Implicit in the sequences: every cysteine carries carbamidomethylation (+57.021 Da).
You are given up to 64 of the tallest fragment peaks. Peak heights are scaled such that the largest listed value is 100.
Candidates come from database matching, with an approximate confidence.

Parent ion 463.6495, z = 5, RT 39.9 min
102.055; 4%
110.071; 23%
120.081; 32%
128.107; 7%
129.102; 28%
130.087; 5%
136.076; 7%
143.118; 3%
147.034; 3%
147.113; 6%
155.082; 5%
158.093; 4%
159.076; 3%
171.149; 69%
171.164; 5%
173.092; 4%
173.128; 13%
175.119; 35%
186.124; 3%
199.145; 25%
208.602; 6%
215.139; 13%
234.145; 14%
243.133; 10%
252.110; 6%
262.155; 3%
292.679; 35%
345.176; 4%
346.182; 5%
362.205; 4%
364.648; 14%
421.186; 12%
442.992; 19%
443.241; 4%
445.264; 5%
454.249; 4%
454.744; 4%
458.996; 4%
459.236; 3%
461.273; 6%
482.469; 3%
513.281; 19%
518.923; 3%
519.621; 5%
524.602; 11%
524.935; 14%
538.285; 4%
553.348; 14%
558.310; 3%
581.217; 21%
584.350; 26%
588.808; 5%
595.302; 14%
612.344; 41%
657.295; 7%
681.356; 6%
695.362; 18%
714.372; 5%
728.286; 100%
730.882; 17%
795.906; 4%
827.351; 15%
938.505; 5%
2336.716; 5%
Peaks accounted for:
147.113  y1
234.145  y2
362.205  y3
461.273  y4
681.356  y6
938.505  y8
538.285  y9++
595.302  y10++
695.362  y12++
730.882  y13++
513.281  b5
612.344  b6
129.102  y1-H2O
130.087  y1-NH3
345.176  y3-NH3
173.092  y3-NH3++
454.249  b9-H2O++
454.744  b9-NH3++
584.350  a6
102.055  E immonium
110.071  H immonium
136.076  Y immonium
Suggested sequence: AIRDGVIEASINHEKGYVQSK
Conf.: almost certain
Formula: C100H164N30O33; Mass error: +1.5 ppm; Intensity explained: 32%; Bonds covered: 12 of 20; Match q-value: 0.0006; From protein: 26S proteasome non-ATPase regulatory subunit 3 (PSMD3, O43242); Protein positions: 441-461; Taxon: Homo sapiens; Measured neutral mass: 2313.211 Da; Order not shown by the fragments: A1-G5, I7-E8, S10-I11, E14-K15, G16-Y17

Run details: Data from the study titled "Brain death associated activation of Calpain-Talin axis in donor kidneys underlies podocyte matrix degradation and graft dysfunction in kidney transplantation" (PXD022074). The sample derives from Homo sapiens. Conditions of this sample: run type: fraction series; material: kidney cortex biopsy, pooled; fraction: gel slice 12. Protease used: trypsin. MS/MS acquired on Q Exactive HF.